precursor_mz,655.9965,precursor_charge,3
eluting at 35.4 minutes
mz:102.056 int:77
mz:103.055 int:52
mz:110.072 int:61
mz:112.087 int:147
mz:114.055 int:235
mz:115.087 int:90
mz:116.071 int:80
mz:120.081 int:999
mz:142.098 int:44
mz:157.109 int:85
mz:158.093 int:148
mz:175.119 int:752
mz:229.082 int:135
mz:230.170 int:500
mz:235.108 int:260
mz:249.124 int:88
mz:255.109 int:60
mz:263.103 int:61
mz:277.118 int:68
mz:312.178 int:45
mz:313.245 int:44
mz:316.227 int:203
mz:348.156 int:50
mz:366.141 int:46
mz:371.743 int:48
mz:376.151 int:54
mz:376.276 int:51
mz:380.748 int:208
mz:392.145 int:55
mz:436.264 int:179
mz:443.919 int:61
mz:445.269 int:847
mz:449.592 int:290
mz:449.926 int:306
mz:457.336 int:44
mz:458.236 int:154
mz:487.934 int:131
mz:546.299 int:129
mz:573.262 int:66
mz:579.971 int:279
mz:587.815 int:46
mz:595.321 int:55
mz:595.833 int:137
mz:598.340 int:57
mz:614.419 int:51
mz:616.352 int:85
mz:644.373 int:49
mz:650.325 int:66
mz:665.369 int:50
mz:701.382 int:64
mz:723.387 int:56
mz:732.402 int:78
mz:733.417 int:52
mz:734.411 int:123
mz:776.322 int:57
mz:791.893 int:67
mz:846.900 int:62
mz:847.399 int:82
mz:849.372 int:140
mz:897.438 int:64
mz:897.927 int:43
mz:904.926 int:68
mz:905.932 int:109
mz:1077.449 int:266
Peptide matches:
1) [Acetyl]-ADFEDRVSDEEK[TMT6plex]VR [confident, 99%]
Modifications: acetylation on the N-terminus and a TMT 6/10/11-plex tag on K12 | Chemical formula: C80[13C]4H133N22[15N]O31 | Monoisotopic mass: 1964.9642 Da | Error: +1.7 ppm | Share of listed intensity explained: 73% | Bond coverage: 10 of 13 | Protein: F-actin-capping protein subunit alpha-1 (Capza1, P47753) | Protein positions: 2-15 | Precursor neutral mass: 1964.968 Da | Order not fixed by the main ion series: E4-R6, S8-D9
Identified fragments: y1 175.12 | y3^2+ 316.23 | y4^2+ 380.75 | y5^2+ 445.27 | y7^2+ 546.30 | y8^2+ 595.83 | y12^3+ 579.97 | b1 114.06 | b2 229.08 | b3 376.15 | b6 776.32 | b9 1077.45 | b12^2+ 846.90 | y1-H2O 157.11 | y1-NH3 158.09 | y3-NH3 614.42 | y4-H2O^2+ 371.74 | y5-H2O^2+ 436.26 | y9-NH3^2+ 665.37 | a3 348.16 | precursor-NH3^3+ 650.33 | internal DF-CO 235.11 | internal FE-CO 249.12 | internal DF 263.10 | internal FE 277.12 | internal DFE 392.15 | internal K[TMT6plex]V 457.34 | internal DRVS 458.24 | internal EEK[TMT6plex]-H2O 598.34 | internal EEK[TMT6plex] 616.35 | immonium E 102.06 | immonium R-NH3 112.09 | immonium F 120.08 | tag ion 230.17 | b12^2+ isotope 847.40

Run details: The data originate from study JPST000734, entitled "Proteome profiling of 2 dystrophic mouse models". Sample organism: Mus musculus. Recorded for this sample: strain: C57BL/6 background; material: tibialis anterior muscle; health: mixed: healthy and Duchenne muscular dystrophy models; multiplexed genotypes: wild type, mdx, mdx52 (3 mice each); fraction: IEF fraction 14. enzyme=trypsin. MS instrument: Q Exactive | fragmentation: HCD.